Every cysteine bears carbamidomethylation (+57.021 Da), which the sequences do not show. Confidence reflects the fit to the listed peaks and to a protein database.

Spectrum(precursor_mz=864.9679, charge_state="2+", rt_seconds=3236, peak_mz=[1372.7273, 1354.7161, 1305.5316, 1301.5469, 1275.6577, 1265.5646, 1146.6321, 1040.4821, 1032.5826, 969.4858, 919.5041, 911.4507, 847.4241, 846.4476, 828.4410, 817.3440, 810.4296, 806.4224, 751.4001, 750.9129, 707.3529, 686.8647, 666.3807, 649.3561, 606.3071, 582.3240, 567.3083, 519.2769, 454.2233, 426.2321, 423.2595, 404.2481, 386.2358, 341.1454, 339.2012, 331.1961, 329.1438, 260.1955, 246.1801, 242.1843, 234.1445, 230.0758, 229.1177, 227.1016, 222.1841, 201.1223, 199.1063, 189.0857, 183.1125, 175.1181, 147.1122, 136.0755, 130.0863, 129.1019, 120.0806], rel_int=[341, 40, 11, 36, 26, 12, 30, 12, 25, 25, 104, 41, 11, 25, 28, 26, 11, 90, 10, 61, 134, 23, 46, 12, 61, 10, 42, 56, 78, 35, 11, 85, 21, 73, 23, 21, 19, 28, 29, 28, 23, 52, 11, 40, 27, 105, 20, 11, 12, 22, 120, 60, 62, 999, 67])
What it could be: {"DLKPENILVTSN[Deamidated]GTVK": "very high"}
Monoisotopic mass: 1727.9305 Da; Backbone bonds with an ion: 12 of 15; Source protein: Cyclin-dependent kinase 4 (Cdk4, P30285); Residues: 140-155; Measured neutral mass: 1727.921 Da; Order not shown by the fragments: D1-L2, P4-E5, G13-T14
Interpreted peaks: 129.1019 [y_1-H2O], 130.0863 [y_1-NH3], 147.1122 [y_1], 189.0857 [internal TS], 199.1063 [internal PE-CO], 201.1223 [a_2], 227.1016 [internal PE], 229.1177 [b_2], 242.1843 [internal LK], 246.1801 [y_2], 339.2012 [b_3-H2O], 341.1454 [internal PEN], 386.2358 [y_4-H2O], 404.2481 [y_4], 519.2769 [y_5], 567.3083 [internal PENIL], 606.3071 [y_6], 666.3807 [internal PENILV], 686.8647 [y_13++], 707.3529 [y_7], 750.9129 [y_14++], 806.4224 [y_8], 810.4296 [b_7], 919.5041 [y_9], 1032.5826 [y_10], 1146.6321 [y_11], 1354.7161 [y_13-H2O], 1372.7273 [y_13]

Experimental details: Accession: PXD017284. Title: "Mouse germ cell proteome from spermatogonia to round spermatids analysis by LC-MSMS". In terms of species, the sample is from Mus musculus. Sample conditions: material: male germ cells; fraction: fraction 1. Cleavage enzyme: trypsin. Measured on Q Exactive HF (HCD).